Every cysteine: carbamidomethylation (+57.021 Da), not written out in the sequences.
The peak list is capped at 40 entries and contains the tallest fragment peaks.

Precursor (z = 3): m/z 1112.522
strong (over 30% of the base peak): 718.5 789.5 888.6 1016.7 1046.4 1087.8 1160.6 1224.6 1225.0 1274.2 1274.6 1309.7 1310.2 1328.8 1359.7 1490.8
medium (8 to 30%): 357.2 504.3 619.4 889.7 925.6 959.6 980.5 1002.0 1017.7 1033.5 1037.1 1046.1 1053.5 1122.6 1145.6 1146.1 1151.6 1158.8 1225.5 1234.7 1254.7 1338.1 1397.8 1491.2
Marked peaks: none
Proposed peptides: unassigned
Neutral mass: 3334.544 Da

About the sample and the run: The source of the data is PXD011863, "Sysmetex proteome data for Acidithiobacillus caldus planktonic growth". Material from Acidithiobacillus caldus was analysed. Sample conditions: material: planktonic cells. Digestion protease: trypsin. These spectra were measured on LTQ Orbitrap Elite. Fragments were measured at unit resolution, so match them within 0.5 m/z.